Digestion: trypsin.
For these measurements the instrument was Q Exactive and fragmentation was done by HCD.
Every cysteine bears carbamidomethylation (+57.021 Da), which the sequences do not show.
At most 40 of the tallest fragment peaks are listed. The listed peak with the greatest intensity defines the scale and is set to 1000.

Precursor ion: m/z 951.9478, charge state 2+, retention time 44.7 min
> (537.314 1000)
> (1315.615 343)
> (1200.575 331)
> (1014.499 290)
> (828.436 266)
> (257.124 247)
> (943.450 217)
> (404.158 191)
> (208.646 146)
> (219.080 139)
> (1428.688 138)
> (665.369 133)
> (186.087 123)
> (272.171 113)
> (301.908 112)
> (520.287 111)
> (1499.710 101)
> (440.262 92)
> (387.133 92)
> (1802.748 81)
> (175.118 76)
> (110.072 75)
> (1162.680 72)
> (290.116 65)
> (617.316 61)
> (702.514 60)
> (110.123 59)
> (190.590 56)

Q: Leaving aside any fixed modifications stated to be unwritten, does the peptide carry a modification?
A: Yes, as follows: oxidation on M4.

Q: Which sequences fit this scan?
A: ANAM(ox)ALDWADYQPPAPR (99%)

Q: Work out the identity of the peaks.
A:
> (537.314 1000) y5
> (1315.615 343) y11
> (1200.575 331) y10
> (1014.499 290) y9
> (828.436 266) y7
> (257.124 247) b3
> (943.450 217) ?
> (404.158 191) b4
> (208.646 146) ?
> (219.080 139) AM(ox) internal
> (1428.688 138) y12
> (665.369 133) y6
> (186.087 123) b2
> (272.171 113) y2
> (301.908 112) ?
> (520.287 111) y5-NH3
> (1499.710 101) ?
> (440.262 92) y4
> (387.133 92) b4-NH3
> (1802.748 81) ?
> (175.118 76) y1
> (110.072 75) ?
> (1162.680 72) ?
> (290.116 65) AM(ox)A internal
> (617.316 61) ?
> (702.514 60) ?
> (110.123 59) ?
> (190.590 56) ?

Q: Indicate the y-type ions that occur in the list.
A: y1, y2, y4, y5, y6, y7, y9, y10, y11 and y12.

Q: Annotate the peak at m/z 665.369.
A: Peak at m/z 665.369, assigned y6: the last 6 residues (QPPAPR), charge 1+.

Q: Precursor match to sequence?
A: Error +4.2 ppm vs. calculated m/z 951.9438.